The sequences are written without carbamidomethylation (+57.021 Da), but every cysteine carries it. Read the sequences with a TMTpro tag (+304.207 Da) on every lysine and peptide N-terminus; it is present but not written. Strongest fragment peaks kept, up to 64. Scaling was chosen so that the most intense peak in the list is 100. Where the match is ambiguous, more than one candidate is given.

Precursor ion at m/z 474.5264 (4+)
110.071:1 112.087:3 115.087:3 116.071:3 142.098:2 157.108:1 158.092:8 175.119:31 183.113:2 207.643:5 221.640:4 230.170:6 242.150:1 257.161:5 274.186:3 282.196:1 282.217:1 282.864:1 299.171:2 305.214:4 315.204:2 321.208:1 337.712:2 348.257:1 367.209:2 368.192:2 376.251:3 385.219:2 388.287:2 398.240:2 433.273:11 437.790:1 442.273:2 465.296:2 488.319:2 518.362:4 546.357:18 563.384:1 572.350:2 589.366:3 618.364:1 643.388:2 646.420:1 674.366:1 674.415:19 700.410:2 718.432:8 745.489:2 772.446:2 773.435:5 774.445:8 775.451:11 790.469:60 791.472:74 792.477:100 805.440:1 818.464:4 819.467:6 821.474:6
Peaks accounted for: y1 175.119; y4 488.319; y5 589.366; y7 805.440; b1 442.273; b1++ 221.640; b2++ 437.790; b3+++ 321.208; y1-H2O 157.108; y1-NH3 158.092; imm. H 110.071; imm. R-NH3 112.087; tag ion 305.214
Sequences that fit:
#1 HKSETDTSLIR, 0.90
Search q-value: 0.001; Source protein: T-complex protein 1 subunit zeta (CCT6A, P40227); Position in protein: 198-208; Species: Homo sapiens

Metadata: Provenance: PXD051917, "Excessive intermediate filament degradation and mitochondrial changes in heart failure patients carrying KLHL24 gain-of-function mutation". The sample was taken from Homo sapiens. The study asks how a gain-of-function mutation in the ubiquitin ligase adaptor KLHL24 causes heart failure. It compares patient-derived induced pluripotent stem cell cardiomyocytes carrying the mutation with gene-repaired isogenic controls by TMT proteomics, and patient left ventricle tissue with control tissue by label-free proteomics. Proteins were subjected to digestion with trypsin. Spectra were recorded on Orbitrap Exploris 480 using HCD fragmentation.